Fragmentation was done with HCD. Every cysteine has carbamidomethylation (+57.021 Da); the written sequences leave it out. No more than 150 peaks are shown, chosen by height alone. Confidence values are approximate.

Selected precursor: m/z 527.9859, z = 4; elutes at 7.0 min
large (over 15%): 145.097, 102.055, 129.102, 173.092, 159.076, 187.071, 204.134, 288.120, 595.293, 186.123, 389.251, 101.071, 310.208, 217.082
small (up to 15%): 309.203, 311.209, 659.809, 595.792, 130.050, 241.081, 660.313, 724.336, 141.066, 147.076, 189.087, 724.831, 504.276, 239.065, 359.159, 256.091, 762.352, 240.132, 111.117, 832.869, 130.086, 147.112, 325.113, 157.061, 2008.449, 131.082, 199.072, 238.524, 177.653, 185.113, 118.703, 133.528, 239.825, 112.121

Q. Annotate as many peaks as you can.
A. imm(E) (102.055), y(1)-H2O (129.102), y(1)-NH3 (130.086), internal-AS-CO (131.082), internal-AS-H2O (141.066), a(2) (145.097), y(1) (147.112), internal-AS (159.076), b(2) (173.092), y(2)-H2O (186.123), internal-AD (187.071), internal-SE-CO (189.087), internal-SE-H2O (199.072), y(2) (204.134), internal-SE (217.082), b(3) (288.120), b(4) (359.159), y(4) (389.251), y(5) (504.276), y(11)(2+) (595.293), y(11)(2+) 13C (595.792), y(12)(2+) (659.809), y(12)(2+) 13C (660.313), y(13)(2+) (724.336)

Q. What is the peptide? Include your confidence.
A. TADASSEEEGDRVEEDGKGK 99%

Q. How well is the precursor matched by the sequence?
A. Theoretical m/z = 527.9858, thus error = +0.2 ppm.

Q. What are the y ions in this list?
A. y1, y2, y4, y5, y11, y12 and y13.